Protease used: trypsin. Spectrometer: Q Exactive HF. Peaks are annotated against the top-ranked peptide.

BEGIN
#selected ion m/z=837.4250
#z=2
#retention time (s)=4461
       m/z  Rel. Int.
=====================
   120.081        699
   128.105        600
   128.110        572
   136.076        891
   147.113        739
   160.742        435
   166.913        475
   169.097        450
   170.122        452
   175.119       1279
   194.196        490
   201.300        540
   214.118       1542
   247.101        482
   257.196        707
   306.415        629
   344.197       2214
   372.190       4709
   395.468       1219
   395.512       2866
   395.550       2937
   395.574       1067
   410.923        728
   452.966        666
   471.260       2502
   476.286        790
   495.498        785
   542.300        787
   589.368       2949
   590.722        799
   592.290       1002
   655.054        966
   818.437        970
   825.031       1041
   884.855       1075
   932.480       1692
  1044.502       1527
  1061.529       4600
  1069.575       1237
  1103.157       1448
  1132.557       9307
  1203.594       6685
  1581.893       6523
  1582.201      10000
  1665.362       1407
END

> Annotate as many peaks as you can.
y1 (175.119); y4 (476.286); y5 (589.368); y7 (818.437); y8 (932.480); y9 (1061.529); y10 (1132.557); y11 (1203.594); b3 (372.190); b4 (471.260); b5 (542.300); y9-NH3 (1044.502); a3 (344.197); Imm-F (120.081)

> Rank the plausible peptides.
1. (-17.03)-QFIVAAENNDLSTIR	99%

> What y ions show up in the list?
y1, y4, y5, y7, y8, y9, y10 and y11.